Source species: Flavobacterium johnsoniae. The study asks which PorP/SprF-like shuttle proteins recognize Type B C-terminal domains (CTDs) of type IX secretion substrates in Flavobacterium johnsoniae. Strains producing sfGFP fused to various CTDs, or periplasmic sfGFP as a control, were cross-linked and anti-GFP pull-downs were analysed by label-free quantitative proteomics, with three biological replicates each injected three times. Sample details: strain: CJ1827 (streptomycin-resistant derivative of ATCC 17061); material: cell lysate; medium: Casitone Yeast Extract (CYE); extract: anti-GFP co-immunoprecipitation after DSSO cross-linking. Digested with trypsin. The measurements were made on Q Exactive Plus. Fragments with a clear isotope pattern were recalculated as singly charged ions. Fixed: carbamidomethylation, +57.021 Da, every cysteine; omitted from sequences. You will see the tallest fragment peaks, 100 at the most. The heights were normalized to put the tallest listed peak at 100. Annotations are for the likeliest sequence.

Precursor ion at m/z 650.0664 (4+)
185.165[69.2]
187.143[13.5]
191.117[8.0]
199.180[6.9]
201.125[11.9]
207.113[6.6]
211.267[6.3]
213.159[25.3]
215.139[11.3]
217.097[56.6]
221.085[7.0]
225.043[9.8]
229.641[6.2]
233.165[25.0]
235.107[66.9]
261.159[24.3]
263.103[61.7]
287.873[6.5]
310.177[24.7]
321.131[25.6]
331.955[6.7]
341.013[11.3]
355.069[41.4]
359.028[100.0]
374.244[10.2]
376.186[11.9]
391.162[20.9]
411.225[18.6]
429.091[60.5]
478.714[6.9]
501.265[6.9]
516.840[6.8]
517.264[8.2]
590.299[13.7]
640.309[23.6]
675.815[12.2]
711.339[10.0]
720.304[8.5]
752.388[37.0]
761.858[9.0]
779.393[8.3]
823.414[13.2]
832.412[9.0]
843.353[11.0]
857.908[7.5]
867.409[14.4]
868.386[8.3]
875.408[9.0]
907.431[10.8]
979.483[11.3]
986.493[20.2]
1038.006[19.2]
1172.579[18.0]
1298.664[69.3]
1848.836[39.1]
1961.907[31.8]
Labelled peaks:
- y2, 310.177
- y3, 411.225
- y6, 752.388
- y8, 986.493
- y9, 1172.579
- y15, 1848.836
- y16, 1961.907
- y17^2, 1038.006
- b2, 263.103
- y11-NH3^2, 711.339
- a2, 235.107
- FII internal, 374.244
- DFI internal, 376.186
Plausible peptides:
* FDFIIIHESGHEWYANNITYK 90%
Molecular formula: C123H169N29O34; Calculated monoisotopic mass: 2596.2387 Da; Explained intensity: 31%; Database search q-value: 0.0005; From protein: Peptidase family M1 (SAMN05444388_110119, A0A1M5SSK7); Location: 333-353; Protein's organism: Flavobacterium johnsoniae; Observed mass: 2596.236 Da; Residues the ladder does not order: F1-D2, F3-I4, H7-E12, Y14-A15, N16-I18, Y20-K21